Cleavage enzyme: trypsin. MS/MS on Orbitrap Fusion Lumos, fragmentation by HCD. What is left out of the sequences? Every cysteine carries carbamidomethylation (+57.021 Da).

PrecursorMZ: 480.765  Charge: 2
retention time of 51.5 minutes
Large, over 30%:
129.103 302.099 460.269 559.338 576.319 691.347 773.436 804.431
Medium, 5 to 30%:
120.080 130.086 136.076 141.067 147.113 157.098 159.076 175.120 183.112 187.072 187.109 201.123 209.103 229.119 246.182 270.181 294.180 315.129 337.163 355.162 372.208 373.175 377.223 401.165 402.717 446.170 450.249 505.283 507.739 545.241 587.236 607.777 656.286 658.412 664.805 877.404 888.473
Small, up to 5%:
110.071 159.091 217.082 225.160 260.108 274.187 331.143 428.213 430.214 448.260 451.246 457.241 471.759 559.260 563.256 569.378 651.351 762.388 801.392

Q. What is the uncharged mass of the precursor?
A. 959.515 Da, obtained as 2 × (m/z − 1.00728).

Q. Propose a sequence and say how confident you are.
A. GVLDAGAMVK
Posterior probability: 99%

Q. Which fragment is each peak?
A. 129.103 a2, 130.086 y1-NH3, 147.113 y1, 157.098 b2, 159.076 internal DA-CO, 187.072 internal DA, 201.123 internal LD-CO, 229.119 internal LD, 246.182 y2, 260.108 internal GAM, 270.181 b3, 315.129 internal DAGA, 331.143 internal AGAM, 377.223 y3, 402.717 y8(2+), 448.260 y4, 471.759 precursor-H2O(2+), 505.283 y5, 576.319 y6, 691.347 y7, 804.431 y8

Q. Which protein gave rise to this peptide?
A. Neuroendocrine convertase 2 (Pcsk2, P21661), residues 444 to 453.

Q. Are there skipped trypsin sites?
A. No, none.